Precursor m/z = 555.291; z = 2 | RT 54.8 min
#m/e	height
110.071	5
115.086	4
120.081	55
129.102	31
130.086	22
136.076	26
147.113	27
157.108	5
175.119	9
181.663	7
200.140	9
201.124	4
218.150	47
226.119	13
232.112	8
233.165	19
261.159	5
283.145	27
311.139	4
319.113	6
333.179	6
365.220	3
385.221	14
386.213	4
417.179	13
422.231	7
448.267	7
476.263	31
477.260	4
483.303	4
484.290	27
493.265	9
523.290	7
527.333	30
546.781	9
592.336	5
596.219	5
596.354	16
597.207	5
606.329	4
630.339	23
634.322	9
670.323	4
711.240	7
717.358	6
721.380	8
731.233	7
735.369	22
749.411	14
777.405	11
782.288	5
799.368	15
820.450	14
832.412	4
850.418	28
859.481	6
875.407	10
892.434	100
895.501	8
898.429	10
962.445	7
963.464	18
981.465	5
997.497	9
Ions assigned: 147.113 (y1 +K), 218.150 (y2 +A), 333.179 (y3 +D), 634.322 (y6 +PGF), 476.263 (b4), 630.339 (b6 +PG), 777.405 (b7 +F), 892.434 (b8 +D), 963.464 (b9 +A), 129.102 (y1-H2O), 130.086 (y1-NH3), 200.140 (y2-H2O), 201.124 (y2-NH3), 875.407 (b8-NH3), 448.267 (a4), 749.411 (a7), 546.781 (p-NH3++), 226.119 (int(APG)), 417.179 (int(PGFD)), 120.081 (F immonium)
Top candidate: RFTAPGFDAK, probability 0.98
Molecular formula: C51H76N14O14
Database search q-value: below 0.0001
From protein: Probable conserved membrane protein (Rv0361, O06311)
Position in protein: 67-76
Taxon: Mycobacterium tuberculosis
Neutral mass: 1108.567 Da
Likely interfering peptide: FYEM(ox)TGFAK [z=2] - 311.139 (b2), 365.220 (y3), 523.290 (y5), 670.323 (y6), 799.368 (y7)

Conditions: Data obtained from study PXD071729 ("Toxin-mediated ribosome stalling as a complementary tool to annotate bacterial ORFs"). Sample from Mycobacterium tuberculosis H37Rv. Proteolysis was carried out with trypsin. Note that the instrument was Orbitrap Eclipse.